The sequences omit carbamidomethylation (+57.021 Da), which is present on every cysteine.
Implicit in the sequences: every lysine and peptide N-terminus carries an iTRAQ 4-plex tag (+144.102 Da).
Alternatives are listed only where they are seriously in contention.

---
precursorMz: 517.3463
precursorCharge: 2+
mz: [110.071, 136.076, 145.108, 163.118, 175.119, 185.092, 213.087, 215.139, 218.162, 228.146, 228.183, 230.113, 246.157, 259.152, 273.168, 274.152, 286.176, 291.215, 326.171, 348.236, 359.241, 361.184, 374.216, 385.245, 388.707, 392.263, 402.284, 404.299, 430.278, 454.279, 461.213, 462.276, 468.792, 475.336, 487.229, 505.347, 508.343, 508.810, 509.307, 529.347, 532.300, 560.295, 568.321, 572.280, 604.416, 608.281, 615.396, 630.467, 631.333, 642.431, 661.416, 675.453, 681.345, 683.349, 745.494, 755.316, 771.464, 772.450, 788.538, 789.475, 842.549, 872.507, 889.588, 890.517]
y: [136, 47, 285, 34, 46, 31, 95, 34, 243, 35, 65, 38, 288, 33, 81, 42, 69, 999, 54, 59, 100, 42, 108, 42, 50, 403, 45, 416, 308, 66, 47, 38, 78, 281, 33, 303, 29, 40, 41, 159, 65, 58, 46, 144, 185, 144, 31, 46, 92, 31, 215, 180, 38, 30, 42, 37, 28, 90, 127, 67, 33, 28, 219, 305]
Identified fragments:
291.215 y1
392.263 y2
505.347 y3
604.416 y4
675.453 y5
788.538 y6
246.157 b1
359.241 b2
430.278 b3
529.347 b4
642.431 b5
218.162 a1
402.284 a3
508.343 precursor-H2O^2
215.139 int(IT)
385.245 int(AVIT)
145.108 intact tag
Likeliest peptide: TLAVITK
Assignment confidence: confident
Modified residues: only the fixed ones
Molecular formula: C42[13C]6H88N10[15N]2O12
Calculated monoisotopic mass: 1032.6787 Da
From protein: Dynamin-1-like protein (Dnm1l, Q8K1M6)
Species: Mus musculus
Precursor neutral mass: 1032.678 Da

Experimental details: Sample organism: Mus musculus. The sample: material: sperm; itraq mix: Cmtm4 knockout and wild type. The peptides result from digestion with trypsin. Mass spectrometer: Q Exactive.